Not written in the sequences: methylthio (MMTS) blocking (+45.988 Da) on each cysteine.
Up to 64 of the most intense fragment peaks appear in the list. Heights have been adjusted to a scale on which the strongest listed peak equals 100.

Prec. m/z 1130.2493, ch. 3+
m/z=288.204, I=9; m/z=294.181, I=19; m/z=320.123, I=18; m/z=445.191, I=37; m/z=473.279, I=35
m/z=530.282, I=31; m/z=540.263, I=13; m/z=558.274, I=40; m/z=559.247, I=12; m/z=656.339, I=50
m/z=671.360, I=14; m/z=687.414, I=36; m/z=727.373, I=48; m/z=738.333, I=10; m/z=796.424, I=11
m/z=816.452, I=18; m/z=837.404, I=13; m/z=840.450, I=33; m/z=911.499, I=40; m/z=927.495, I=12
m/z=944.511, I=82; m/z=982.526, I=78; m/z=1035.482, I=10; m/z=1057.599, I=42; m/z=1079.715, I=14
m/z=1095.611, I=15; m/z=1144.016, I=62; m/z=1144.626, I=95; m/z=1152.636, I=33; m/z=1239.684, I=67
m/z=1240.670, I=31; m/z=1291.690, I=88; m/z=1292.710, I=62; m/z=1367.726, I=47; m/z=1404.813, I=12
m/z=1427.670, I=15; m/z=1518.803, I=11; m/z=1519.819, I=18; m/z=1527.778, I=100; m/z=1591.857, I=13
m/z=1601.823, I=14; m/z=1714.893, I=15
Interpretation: LSEDIIPKPNDGEVESFNLFSLQETINALR (fairly high)
Modified residues: none
Calculated monoisotopic mass: 3387.7198 Da
Cleavages seen: 12 of 29
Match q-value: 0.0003
Order taken from the database: L1-D4, P7-F17, N18-L19, T25-I26, N27-A28, L29-R30
Matched peaks:
y2 288.204
y4 473.279
y6 687.414
y7 816.452
y8 944.511
y9 1057.599
y10 1144.626
y11 1291.690
y13 1518.803
b4 445.191
b5 558.274
b6 671.360
y8-NH3 927.495
b5-H2O 540.263
a5 530.282
y13 M+1 1519.819

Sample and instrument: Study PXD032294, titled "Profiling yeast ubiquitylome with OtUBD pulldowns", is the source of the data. The biological material was derived from Saccharomyces cerevisiae. Sample conditions: material: whole cell lysate, affinity pulldown eluate; medium: YPD; time: mid-exponential phase. The peptides result from digestion with trypsin. Tandem mass spectra were obtained on Q Exactive.